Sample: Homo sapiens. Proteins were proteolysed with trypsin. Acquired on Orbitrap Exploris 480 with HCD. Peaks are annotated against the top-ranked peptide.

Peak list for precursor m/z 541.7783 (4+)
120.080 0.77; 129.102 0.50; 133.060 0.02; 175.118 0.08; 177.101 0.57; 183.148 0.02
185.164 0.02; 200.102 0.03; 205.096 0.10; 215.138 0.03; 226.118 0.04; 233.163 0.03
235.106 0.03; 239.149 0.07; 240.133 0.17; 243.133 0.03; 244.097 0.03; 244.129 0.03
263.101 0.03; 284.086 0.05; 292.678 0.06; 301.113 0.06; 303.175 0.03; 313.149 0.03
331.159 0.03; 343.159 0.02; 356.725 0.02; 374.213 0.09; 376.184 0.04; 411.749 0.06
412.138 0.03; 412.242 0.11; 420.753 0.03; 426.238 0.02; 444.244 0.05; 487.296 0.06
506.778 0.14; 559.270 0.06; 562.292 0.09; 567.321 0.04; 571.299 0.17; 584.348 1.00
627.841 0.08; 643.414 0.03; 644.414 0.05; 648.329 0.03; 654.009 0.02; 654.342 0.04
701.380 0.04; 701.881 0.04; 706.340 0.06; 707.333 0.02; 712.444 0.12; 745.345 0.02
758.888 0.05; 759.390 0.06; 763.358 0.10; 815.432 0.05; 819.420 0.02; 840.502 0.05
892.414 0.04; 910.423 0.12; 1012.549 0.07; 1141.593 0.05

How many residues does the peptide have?
Residues: 19.

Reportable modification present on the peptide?
The answer is no.

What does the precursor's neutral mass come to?
The expression (m/z − 1.00728) × 4 evaluates to 2163.084 Da.

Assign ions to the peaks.
584.35 y5+; 120.08 immonium F; 177.10 a2+; 571.30 y10++; 506.78 y9++; 910.42 b8+; 712.44 y6+; 412.24 y7-NH3++; 763.36 b7+; 205.10 b2+; 374.21 y3+; 562.29 y10-H2O++; 175.12 y1+; 627.84 y11++; 1012.55 y9+; 301.11 int GDQ; 487.30 y4+; 292.68 y5++; 759.39 y13++ isotope; 758.89 y13++; 840.50 y7+; 815.43 y14++; 1141.59 y10+; 444.24 int SDKL; 567.32 y5-NH3+; 376.18 int LDF; 654.34 y17+++ isotope; 701.88 y12++ isotope; 701.38 y12++; 892.41 b8-H2O+; 303.18 y2+; 263.10 int DF; 420.75 y7++; 331.16 int SDK; 215.14 int LE-CO; 235.11 int FS; 200.10 int AQ; 648.33 b6+; 244.13 int DK; 243.13 int LE; 313.15 int SDK-H2O; 356.73 y6++; 745.35 b7-H2O+; 654.01 y17+++

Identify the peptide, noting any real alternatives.
GFSDKLDFLEGDQKPLAQR, probability 0.99

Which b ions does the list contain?
b2, b6, b7 and b8.